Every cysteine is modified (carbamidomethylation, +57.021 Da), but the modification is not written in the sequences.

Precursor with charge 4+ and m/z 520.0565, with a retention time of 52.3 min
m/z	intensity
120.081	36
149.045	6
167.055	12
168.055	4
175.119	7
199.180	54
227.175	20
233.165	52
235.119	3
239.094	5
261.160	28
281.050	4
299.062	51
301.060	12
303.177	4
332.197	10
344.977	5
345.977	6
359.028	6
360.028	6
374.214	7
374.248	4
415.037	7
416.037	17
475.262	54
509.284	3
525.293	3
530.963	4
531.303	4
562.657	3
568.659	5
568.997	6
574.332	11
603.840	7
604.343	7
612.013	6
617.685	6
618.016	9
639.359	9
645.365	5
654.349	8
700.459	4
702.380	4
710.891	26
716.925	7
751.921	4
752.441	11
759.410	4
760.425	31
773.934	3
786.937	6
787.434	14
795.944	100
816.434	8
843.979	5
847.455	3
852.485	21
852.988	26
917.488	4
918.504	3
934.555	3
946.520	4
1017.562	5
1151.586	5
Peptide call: LLFLAVLRPHTGNAVTAQR (confident, 99%)
Theoretical neutral mass: 2076.1956 Da
Precursor mass error: +0.6 ppm
From protein: Glycosyltransferase 1 domain-containing protein 1 (GLT1D1, Q96MS3)
Observed mass: 2076.197 Da
Residues the ladder does not order: P9-H10
Peak annotations: 120.08 = immonium F | 175.12 = y1 | 199.18 = a2 | 227.18 = b2 | 233.17 = internal LF-28 | 235.12 = internal PH | 261.16 = internal LF | 303.18 = y2 | 332.20 = internal FLA | 374.21 = y3 | 374.25 = b3 | 475.26 = y4 | 530.96 = y15^3 | 531.30 = y15^3 M+1 | 574.33 = y5 | 617.69 = y17^3 | 618.02 = y17^3 M+1 | 645.37 = y6 | 654.35 = y12^2 | 702.38 = y13-17^2 | 710.89 = y13^2 | 716.93 = b13^2 | 751.92 = y14-17^2 | 752.44 = b14^2 | 759.41 = y7 | 760.43 = y14^2 | 786.94 = y15-18^2 | 787.43 = y15-17^2 | 795.94 = y15^2 | 816.43 = y8 | 843.98 = b16-17^2 | 917.49 = y9 | 1151.59 = y11

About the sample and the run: Sampled organism(s): Homo sapiens. The peptides result from digestion with trypsin. The fragmentation method was HCD.